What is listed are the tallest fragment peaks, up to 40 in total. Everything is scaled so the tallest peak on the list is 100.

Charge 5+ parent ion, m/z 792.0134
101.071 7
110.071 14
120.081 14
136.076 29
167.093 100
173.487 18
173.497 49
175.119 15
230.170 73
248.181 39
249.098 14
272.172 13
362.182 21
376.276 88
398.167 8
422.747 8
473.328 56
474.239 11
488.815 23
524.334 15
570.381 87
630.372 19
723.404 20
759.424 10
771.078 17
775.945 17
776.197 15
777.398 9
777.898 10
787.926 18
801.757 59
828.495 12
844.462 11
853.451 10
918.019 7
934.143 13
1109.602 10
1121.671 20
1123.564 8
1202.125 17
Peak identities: 376.276 y1; 570.381 y3; 230.170 intact tag; 801.757 b17+++; 473.328 y2; 136.076 imm. Y; 488.815 b4++; 723.404 b9++; 630.372 b7++; 787.926 b10++; 1202.125 b17++; 524.334 b5++; 110.071 imm. H; 120.081 imm. F; 934.143 b21+++; 844.462 b11++; 777.898 y11++ iso1; 777.398 y11++; 398.167 int DPGQ; 101.071 imm. Q
Candidates: {"(tmt)-FK(tmt)LEAPDADELPRAEFDPGQDTYQH(cam)PPK(tmt)": "less likely"}
Observed mass: 3955.031 Da

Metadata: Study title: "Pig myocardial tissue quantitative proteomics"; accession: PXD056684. The biological source of the sample is Sus scrofa domesticus. The sample: strain: Large White; material: myocardial tissue. Proteolysis was carried out with trypsin. Note that the data were acquired on Orbitrap Fusion with HCD fragmentation.